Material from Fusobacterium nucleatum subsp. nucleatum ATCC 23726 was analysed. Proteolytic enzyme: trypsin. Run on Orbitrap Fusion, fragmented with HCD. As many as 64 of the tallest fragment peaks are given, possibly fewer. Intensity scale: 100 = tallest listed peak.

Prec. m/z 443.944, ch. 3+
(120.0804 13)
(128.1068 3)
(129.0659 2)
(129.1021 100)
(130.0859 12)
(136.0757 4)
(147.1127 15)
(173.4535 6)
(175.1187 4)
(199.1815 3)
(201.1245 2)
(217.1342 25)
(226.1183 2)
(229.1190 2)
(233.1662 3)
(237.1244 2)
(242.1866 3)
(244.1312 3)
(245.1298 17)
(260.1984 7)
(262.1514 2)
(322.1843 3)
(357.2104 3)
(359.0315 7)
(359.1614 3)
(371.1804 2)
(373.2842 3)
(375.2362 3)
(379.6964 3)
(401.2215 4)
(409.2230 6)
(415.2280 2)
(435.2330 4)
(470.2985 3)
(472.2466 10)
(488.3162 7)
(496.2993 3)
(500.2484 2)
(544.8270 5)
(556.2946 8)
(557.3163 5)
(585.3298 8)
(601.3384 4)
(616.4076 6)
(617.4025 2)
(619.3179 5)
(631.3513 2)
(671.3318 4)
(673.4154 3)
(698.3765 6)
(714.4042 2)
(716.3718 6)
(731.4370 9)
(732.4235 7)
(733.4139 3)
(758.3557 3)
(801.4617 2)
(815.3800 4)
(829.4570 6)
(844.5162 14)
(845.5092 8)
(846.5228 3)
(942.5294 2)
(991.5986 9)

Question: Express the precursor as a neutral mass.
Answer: The value is 1328.810 Da, the product of (m/z − 1.00728) and 3.

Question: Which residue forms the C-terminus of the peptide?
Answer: Lysine, K.

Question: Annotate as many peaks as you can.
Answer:
  147.1127 y1
  260.1984 y2
  373.2842 y3
  488.3162 y4
  616.4076 y5
  731.4370 y6
  844.5162 y7
  991.5986 y8
  496.2993 y8(2+)
  544.8270 y9(2+)
  242.1866 b2
  129.1021 y1-18
  130.0859 y1-17
  470.2985 y4-18
  714.4042 y6-17
  357.2104 y6-18(2+)
  359.1614 int. DKD
  472.2466 int. IDKD
  601.3384 int. PFIDK
  716.3718 int. PFIDKD
  120.0804 immonium F

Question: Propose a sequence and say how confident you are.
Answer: IKPFIDKDIIK
P(correct): 99%